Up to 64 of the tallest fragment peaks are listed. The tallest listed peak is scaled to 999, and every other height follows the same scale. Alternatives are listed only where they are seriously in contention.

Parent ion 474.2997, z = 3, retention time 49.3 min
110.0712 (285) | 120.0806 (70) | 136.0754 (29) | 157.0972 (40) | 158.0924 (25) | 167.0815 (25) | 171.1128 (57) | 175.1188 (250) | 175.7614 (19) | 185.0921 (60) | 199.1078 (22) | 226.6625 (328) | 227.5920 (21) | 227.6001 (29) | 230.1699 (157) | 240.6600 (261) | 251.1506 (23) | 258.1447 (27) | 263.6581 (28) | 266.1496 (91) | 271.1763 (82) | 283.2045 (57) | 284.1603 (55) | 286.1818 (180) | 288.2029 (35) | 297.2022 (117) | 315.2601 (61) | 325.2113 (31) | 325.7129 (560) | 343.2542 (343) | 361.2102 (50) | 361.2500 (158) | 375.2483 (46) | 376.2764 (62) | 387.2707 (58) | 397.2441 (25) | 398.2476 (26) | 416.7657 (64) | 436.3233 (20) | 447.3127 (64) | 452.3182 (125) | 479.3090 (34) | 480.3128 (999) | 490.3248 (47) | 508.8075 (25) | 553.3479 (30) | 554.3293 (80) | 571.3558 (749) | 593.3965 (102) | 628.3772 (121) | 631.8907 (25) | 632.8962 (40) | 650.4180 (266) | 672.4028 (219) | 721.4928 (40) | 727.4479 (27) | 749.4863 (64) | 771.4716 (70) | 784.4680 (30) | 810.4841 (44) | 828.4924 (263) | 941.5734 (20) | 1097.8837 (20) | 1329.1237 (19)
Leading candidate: (+229.16)-LHLGVTPSVLR (prob. 0.99)
Bond coverage: 9 of 10 | Protein match: Tripeptidyl-peptidase 1 (Tpp1, O89023) | Residues: 195-205
Interpreted peaks: 480.31 [b2]; 571.36 [y5]; 325.71 [b4(2+)]; 343.25 [b1]; 110.07 [imm. H]; 650.42 [b4]; 828.49 [y8]; 240.66 [b2(2+)]; 175.12 [y1]; 672.40 [y6]; 286.18 [y5(2+)]; 230.17 [intact tag]; 452.32 [a2]; 297.20 [b3(2+)]; 593.40 [b3]; 266.15 [int(PSV-H2O)]; 271.18 [y2-NH3]; 554.33 [y5-NH3]; 771.47 [y7]; 416.77 [b6-H2O(2+)]; 749.49 [b5]; 315.26 [a1]; 185.09 [int(PS)]; 387.27 [y3]; 171.11 [int(LG)]; 284.16 [int(PSV)]; 375.25 [b5(2+)]; 810.48 [y8-H2O]; 157.10 [int(GV)]; 721.49 [a5]; 288.20 [y2]; 553.35 [y5-H2O]; 258.14 [int(GVT)]; 508.81 [b8-H2O(2+)]; 158.09 [y1-NH3]; 167.08 [int(PS-H2O)]; 397.24 [int(PSVL)]; 251.15 [int(HL)]; 199.11 [int(TP)]; 941.57 [y9]

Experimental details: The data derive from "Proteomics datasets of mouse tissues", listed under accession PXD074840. Derived from Mus musculus. Conditions of this sample: strain: C57BL/6N; sex: male and female mixed in TMT set. The peptides result from digestion with trypsin. How were the spectra acquired? On Orbitrap Exploris 240, using HCD.